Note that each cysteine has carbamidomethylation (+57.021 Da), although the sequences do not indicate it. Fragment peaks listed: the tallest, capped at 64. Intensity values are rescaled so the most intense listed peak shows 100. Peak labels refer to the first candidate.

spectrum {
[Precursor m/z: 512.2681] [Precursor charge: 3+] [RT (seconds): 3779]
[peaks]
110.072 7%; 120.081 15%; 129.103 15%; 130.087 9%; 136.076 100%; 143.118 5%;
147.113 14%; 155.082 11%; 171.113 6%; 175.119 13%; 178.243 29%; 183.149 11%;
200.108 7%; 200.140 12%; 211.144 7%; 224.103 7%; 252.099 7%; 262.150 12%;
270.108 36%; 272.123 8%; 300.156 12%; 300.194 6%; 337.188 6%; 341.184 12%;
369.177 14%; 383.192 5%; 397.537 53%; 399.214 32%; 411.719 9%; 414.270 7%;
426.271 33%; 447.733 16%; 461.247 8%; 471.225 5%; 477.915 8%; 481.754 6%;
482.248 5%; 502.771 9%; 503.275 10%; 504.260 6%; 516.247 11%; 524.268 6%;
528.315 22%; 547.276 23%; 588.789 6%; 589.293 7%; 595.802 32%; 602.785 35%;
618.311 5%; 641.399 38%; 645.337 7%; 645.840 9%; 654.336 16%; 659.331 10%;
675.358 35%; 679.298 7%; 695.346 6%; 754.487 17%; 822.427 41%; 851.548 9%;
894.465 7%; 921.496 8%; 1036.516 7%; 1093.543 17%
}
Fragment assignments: [(147.113, "y1 +K"), (654.336, "y12^2"), (129.103, "y1-H2O"), (130.087, "y1-NH3"), (645.337, "y12-H2O^2"), (921.496, "b9-NH3"), (200.140, "a2"), (645.840, "y12-H2O^2 isotope")]
What it could be:
* NLGVGQQQLVEIAK, carrying a calcium ion in place of two protons (+37.947 Da) at an undetermined site (0.40)
Neutral mass: 1533.782 Da

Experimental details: Origin (species): Moorella thermoacetica ATCC 39073. Conditions of this sample: strain: ATCC 39073. Digestion was done with trypsin. How were the spectra acquired? On Orbitrap Fusion Lumos, using HCD.